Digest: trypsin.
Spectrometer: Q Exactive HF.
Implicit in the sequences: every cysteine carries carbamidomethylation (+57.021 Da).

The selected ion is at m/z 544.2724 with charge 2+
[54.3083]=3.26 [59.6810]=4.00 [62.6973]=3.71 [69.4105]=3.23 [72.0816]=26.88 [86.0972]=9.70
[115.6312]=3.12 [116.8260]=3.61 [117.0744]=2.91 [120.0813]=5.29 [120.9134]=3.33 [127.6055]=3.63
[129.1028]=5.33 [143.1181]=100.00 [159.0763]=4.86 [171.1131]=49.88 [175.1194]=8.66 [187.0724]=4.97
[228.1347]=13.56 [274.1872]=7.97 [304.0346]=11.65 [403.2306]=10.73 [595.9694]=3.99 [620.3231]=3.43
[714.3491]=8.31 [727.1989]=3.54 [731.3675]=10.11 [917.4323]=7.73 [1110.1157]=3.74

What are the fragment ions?
143.1181  a2
171.1131  b2
72.0816  V immonium
228.1347  b3
403.2306  y3
731.3675  y6
175.1194  y1
714.3491  y6-17
274.1872  y2
917.4323  y8
187.0724  internal GE
159.0763  internal GE-28

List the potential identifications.
AVGEDNVEVR
Estimated confidence: firm
Not ruled out: -

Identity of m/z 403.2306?
The signal at m/z 403.2306 corresponds to y3, namely the last 3 residues (EVR), charge 1+.

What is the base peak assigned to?
The ion a2 accounts for m/z 143.1181: the first 2 residues (AV), charge 1+, minus CO.